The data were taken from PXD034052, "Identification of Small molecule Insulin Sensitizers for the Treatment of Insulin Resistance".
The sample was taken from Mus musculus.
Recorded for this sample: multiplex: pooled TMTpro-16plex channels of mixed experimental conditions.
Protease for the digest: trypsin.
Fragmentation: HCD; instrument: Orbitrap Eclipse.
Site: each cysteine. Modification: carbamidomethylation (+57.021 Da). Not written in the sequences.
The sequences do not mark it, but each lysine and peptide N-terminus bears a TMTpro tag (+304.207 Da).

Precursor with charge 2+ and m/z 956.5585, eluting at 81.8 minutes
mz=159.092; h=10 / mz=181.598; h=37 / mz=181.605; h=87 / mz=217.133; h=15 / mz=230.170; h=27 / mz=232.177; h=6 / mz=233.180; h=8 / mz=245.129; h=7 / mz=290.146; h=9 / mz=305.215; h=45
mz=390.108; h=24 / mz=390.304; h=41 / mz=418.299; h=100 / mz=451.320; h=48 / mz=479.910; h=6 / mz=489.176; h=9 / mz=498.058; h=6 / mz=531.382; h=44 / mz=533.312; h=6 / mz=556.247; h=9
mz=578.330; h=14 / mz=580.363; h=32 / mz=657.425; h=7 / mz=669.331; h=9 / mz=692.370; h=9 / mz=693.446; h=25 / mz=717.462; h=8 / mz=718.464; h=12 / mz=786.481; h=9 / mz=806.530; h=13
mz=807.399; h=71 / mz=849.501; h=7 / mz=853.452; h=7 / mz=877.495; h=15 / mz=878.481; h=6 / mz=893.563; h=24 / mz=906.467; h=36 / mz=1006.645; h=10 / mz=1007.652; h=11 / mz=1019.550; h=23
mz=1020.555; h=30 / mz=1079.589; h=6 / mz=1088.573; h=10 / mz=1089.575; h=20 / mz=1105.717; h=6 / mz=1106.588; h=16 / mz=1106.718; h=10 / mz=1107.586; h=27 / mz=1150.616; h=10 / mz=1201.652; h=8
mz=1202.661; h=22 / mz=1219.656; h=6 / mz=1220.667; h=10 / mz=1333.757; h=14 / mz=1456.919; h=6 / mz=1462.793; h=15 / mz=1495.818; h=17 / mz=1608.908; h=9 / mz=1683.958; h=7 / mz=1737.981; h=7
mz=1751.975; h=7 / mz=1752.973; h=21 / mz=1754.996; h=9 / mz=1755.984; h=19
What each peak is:
| m/z | ion |
|---|---|
| 451.32 | y1+ +K |
| 580.36 | y2+ +E |
| 693.45 | y3+ +L |
| 806.53 | y4+ +L |
| 893.56 | y5+ +S |
| 1006.65 | y6+ +L |
| 1105.72 | y7+ +V |
| 418.30 | b1+ +I |
| 578.33 | b2+ +C |
| 692.37 | b3+ +N |
| 807.40 | b4+ +D |
| 906.47 | b5+ +V |
| 1019.55 | b6+ +L |
| 1106.59 | b7+ +S |
| 1088.57 | b7-H2O+ |
| 1201.65 | b8-H2O+ |
| 390.30 | a1+ |
| 390.11 | internal-CND |
| 489.18 | internal-CNDV |
| 305.22 | intact tag |
| 1007.65 | y6+ iso1 |
Sequence: ICNDVLSLLEK
Probability correct: 99%
Modifications: only the fixed ones | Explained intensity: 48% | Cleavages seen: 10 of 10 | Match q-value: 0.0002 | From protein: 14-3-3 protein zeta/delta (Ywhaz, P63101) | Protein's organism: Mus musculus | Precursor neutral mass: 1911.102 Da | Cleavage: one end was not made by the enzyme | Order taken from the database: none